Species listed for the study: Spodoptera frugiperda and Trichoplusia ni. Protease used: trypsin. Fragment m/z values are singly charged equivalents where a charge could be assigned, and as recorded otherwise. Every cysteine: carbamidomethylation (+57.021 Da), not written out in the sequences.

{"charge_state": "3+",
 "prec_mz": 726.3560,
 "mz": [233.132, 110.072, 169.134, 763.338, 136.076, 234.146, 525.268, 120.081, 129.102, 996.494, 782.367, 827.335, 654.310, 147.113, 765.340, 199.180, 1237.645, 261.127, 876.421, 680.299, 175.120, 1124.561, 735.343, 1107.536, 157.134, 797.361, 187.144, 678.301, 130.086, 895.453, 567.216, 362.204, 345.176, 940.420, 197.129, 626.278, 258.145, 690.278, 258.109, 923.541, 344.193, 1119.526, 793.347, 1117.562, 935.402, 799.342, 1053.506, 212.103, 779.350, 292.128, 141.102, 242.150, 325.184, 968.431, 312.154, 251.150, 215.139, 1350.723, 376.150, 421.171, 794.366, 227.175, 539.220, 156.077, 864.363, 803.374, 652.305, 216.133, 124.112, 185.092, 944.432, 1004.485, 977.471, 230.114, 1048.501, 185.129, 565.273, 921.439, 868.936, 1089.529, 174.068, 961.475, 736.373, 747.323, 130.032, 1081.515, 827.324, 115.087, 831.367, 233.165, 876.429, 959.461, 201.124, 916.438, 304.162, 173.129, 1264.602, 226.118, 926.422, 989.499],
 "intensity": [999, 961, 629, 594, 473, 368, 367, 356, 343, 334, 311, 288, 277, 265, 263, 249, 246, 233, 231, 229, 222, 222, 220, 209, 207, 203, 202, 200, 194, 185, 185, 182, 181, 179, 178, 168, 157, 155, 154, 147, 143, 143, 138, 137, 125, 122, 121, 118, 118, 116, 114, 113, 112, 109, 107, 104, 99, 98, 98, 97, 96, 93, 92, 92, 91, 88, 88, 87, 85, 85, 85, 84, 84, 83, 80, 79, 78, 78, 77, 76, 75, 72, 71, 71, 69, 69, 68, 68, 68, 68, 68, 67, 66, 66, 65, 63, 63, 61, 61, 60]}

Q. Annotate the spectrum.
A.
immonium H: 110.072
y1-H2O: 129.102
y1-NH3: 130.086
immonium Y: 136.076
y1: 147.113
internal TI-CO: 187.144
b2-CH4SO: 197.129
internal LI-CO: 199.180
internal QT-H2O: 212.103
internal TI: 215.139
y2-H2O: 216.133
internal LI: 227.175
internal QT: 230.114
a2: 233.132
y2: 234.146
internal IQ: 242.150
internal HL: 251.150
internal QE: 258.109
b2: 261.127
internal YQ: 292.128
b3-CH4SO: 312.154
y3-H2O: 344.193
y3-NH3: 345.176
y3: 362.204
b3: 376.150
internal QEY: 421.171
y4: 525.268
b6-CH4SO: 626.278
y5: 654.310
b6: 690.278
b7-CH4SO: 763.338
y6-NH3: 765.340
y6: 782.367
a7: 799.342
b7: 827.335
b8-CH4SO: 876.421
y7: 895.453
b8: 940.420
y8: 996.494
b9: 1053.506
y9-NH3: 1107.536
b10-CH4SO: 1117.562
y9: 1124.561
y10: 1237.645
b11-H2O: 1264.602
y11: 1350.723

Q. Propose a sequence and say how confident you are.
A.
1. M[Oxidation]LDENAHLIQTIQEYQSK: 99%

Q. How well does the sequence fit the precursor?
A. m/z (calc) = 726.3563; error = -0.4 ppm.

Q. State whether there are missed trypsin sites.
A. It has none.

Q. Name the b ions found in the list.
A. b2, b3, b6, b7, b8 and b9.